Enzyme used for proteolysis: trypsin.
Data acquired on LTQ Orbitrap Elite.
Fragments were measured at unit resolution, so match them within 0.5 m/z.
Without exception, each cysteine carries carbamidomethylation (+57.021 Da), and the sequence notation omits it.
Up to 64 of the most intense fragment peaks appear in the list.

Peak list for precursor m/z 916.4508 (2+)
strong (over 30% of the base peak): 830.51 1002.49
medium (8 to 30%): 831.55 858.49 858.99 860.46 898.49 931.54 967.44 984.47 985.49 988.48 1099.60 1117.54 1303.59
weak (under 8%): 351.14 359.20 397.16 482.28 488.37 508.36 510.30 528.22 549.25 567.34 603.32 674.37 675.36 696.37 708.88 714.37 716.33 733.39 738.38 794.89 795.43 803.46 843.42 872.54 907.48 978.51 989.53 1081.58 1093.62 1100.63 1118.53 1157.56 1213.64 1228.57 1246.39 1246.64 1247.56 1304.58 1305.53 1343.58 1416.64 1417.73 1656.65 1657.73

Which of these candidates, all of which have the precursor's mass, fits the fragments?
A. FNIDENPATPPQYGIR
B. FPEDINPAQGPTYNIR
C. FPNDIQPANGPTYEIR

Chosen: A (FNIDENPATPPQYGIR). Matching the b and y ions to the spectrum gives 8 for A, 5 for B and 5 for C.

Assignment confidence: confident
Annotated peaks: [(508.36, "y4"), (716.33, "b6-NH3"), (830.51, "y7"), (831.55, "y7 iso1"), (907.48, "p-H2O++"), (931.54, "y8"), (984.47, "b9-H2O"), (985.49, "b9-NH3"), (1002.49, "y9 or b9"), (1099.60, "y10"), (1100.63, "y10 iso1"), (1213.64, "y11")]